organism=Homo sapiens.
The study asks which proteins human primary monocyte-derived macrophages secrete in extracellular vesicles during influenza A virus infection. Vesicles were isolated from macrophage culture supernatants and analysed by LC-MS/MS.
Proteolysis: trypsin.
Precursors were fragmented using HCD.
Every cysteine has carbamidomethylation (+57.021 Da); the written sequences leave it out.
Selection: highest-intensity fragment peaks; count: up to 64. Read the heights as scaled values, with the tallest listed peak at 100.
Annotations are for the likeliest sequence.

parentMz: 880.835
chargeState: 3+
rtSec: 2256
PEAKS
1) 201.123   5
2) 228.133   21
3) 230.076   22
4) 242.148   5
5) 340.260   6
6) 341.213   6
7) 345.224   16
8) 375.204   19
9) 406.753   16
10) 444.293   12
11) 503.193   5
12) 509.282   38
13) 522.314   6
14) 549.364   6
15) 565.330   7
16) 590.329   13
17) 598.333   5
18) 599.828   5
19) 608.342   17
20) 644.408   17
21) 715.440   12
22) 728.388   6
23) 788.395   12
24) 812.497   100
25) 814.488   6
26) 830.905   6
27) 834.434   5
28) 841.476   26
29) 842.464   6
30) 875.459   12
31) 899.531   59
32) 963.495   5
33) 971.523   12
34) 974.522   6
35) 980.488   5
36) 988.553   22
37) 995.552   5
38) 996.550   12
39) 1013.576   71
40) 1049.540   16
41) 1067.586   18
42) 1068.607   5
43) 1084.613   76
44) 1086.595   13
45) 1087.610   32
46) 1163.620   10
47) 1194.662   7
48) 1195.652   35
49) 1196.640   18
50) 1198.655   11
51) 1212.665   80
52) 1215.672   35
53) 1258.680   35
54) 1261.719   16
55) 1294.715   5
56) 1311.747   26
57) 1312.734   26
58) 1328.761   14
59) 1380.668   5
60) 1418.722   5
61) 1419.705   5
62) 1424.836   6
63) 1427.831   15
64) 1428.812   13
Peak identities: 345.224 y3 +GLR | 444.293 y4 +V | 644.408 y6 +SL | 715.440 y7 +A | 812.497 y8 +P | 406.753 y8++ | 899.531 y9 +S | 1013.576 y10 +N | 1084.613 y11 +A | 1212.665 y12 +Q | 1311.747 y13 +V | 1424.836 y14 +L | 728.388 b7 | 841.476 b8 +I | 988.553 b9 +F | 1087.610 b10 +V | 1215.672 b11 +Q | 608.342 b11++ | 1328.761 b12 +L | 1427.831 b13 +V | 995.552 y10-H2O | 996.550 y10-NH3 | 1067.586 y11-NH3 | 1194.662 y12-H2O | 1195.652 y12-NH3 | 598.333 y12-NH3++ | 1294.715 y13-NH3 | 971.523 b9-NH3 | 1198.655 b11-NH3 | 599.828 b11-NH3++ | 201.123 int SI | 228.133 int VQ | 230.076 int DN | 242.148 int QL | 375.204 int FVQ
Sequence: LKSIDNGIFVQLVQANSPASLVGLR as its M+1 isotope
Assignment confidence: 0.90
Calculated monoisotopic mass: 2638.4806 Da
Share of listed intensity explained: 73%
Cleavages seen: 15 of 24
Order taken from the database: L1-G7, S20-L21, G23-R25